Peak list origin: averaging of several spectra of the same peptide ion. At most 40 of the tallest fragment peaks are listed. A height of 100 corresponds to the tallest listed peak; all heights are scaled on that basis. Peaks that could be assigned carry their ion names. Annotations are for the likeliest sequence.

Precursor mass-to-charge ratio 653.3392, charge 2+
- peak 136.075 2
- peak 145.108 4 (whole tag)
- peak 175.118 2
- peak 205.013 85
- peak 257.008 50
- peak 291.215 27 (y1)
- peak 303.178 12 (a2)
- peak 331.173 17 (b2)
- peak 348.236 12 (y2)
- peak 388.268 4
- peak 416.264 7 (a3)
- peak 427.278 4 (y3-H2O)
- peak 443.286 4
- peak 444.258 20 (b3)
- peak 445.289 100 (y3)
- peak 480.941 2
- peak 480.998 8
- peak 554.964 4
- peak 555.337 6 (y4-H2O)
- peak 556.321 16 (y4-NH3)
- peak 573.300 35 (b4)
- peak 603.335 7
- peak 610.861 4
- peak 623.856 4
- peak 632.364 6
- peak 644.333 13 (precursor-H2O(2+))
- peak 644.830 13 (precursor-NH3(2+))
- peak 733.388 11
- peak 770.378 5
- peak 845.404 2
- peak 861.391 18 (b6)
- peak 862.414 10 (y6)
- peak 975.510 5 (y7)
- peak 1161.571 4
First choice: [+144.1021]-GELEC[+57.0215]QPGK[+144.1021]
Estimated confidence: 99%
PTMs: an iTRAQ 4-plex tag on the N-terminus, carbamidomethylation on C5 and an iTRAQ 4-plex tag on K9
Formula: C49[13C]6H92N14[15N]2O18S
Monoisotopic mass: 1304.6638 Da
Intensity explained: 61%
Bond coverage: 6 of 8
Order taken from the database: G1-E2, C5-Q6

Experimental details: The biological source of the sample is Plasmodium falciparum. MS2 fragmentation method: HCD.